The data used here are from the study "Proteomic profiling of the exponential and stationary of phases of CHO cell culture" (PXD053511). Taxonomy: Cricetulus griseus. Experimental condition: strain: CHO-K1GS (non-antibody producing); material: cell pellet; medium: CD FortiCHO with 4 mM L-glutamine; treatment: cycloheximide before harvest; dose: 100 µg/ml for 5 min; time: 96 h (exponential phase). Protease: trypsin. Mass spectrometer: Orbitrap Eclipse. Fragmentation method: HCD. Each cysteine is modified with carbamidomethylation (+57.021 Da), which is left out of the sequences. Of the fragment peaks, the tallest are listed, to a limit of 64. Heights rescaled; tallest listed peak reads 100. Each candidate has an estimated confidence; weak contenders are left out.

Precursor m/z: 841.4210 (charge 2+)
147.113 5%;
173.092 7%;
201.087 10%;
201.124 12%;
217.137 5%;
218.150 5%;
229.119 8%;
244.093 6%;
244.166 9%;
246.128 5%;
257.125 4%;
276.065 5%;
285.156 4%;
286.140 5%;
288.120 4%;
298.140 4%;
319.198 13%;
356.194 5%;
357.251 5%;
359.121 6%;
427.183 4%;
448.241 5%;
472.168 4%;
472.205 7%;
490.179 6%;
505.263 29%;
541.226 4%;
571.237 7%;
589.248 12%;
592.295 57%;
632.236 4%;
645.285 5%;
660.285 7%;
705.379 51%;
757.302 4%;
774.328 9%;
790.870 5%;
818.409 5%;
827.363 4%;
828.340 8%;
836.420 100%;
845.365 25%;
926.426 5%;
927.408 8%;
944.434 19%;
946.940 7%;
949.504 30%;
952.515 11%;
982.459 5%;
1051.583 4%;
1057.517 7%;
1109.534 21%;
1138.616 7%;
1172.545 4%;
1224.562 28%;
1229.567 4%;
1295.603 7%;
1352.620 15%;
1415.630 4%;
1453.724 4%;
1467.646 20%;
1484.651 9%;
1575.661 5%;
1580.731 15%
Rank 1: unidentified
Measured neutral mass: 1680.827 Da